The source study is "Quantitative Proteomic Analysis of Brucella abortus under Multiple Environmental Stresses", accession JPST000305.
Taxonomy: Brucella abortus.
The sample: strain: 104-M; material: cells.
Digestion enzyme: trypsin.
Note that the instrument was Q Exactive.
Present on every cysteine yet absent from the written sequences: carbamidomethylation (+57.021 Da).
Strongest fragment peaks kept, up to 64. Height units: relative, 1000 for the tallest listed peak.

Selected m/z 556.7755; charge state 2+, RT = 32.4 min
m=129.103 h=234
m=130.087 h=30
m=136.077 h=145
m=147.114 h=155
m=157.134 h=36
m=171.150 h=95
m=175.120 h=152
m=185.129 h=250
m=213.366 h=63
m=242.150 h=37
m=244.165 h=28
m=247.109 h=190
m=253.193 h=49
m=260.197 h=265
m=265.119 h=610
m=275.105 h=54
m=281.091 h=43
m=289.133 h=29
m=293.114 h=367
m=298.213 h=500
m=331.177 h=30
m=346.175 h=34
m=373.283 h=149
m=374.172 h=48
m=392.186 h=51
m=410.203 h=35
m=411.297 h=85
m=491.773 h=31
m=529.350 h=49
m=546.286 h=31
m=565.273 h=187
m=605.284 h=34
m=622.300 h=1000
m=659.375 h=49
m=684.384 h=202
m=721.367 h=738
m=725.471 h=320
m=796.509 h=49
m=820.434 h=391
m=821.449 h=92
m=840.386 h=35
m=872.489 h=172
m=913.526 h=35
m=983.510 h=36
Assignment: EYVVGGTTMR, confident, 99%
Monoisotopic mass: 1111.5332 Da; Explained intensity: 53%; Bond coverage: 7 of 9; From protein: Ribosomal RNA small subunit methyltransferase I (rsmI, Q57FK0); Location: 11-20; Taxon: Brucella abortus; Residues whose order the peaks leave open: T7-M9
Assignments:
m/z 136.077: imm. Y
m/z 175.120: y1+
m/z 265.119: a2+
m/z 275.105: b2-H2O+
m/z 289.133: y2-NH3+
m/z 293.114: b2+
m/z 374.172: b3-H2O+
m/z 392.186: b3+
m/z 565.273: y5+
m/z 605.284: b6+
m/z 622.300: y6+
m/z 721.367: y7+
m/z 820.434: y8+
m/z 983.510: y9+